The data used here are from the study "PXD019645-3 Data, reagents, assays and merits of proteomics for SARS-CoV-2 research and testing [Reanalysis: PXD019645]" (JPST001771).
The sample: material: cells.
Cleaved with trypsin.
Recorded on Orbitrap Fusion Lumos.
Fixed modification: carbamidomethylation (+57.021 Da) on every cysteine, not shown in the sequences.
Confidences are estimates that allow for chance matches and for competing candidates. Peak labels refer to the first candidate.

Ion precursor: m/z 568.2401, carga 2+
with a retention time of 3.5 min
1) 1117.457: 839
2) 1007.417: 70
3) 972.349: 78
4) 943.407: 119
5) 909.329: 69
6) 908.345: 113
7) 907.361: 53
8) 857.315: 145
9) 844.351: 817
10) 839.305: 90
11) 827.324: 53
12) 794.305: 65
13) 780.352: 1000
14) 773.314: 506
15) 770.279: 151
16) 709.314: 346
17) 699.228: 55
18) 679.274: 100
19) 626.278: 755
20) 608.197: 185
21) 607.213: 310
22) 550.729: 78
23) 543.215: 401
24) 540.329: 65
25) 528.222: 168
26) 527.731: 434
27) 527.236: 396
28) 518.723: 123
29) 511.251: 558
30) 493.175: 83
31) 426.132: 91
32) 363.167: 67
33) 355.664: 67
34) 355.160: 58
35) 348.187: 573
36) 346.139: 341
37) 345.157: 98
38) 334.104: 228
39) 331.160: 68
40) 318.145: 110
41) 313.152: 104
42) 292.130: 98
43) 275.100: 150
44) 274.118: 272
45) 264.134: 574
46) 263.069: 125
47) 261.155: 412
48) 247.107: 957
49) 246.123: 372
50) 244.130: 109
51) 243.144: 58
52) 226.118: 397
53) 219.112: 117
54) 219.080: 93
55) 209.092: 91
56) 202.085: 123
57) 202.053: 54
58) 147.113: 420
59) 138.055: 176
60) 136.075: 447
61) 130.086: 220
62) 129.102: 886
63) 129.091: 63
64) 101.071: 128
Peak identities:
* 147.11 = y1 +K
* 261.16 = y2 +N
* 348.19 = y3 +S
* 511.25 = y4 +Y
* 626.28 = y5 +D
* 773.31 = y6 +M[Oxidation]
* 844.35 = y7 +A
* 1007.42 = y8 +Y
* 292.13 = b2 +QY
* 363.17 = b3 +A
* 129.10 = y1-18
* 130.09 = y1-17
* 243.14 = y2-18
* 244.13 = y2-17
* 331.16 = y3-17
* 709.31 = y6-64
* 780.35 = y7-64
* 827.32 = y7-17
* 274.12 = b2-18
* 275.10 = b2-17
* 345.16 = b3-18
* 346.14 = b3-17
* 493.18 = b4-17
* 607.21 = b5-18
* 608.20 = b5-17
* 770.28 = b6-18
* 857.32 = b7-18
* 972.35 = b8-17
* 101.07 = a1
* 264.13 = a2
* 219.08 = internal AM[Oxidation]
* 263.07 = internal M[Oxidation]D
* 334.10 = internal AM[Oxidation]D
* 426.13 = internal M[Oxidation]DY
* 136.08 = imm(Y)
Peptide call: QYAM[Oxidation]DYSNK (high, 99%)
Elemental formula: C48H70N12O18S | Backbone bonds with an ion: 8 of 8 | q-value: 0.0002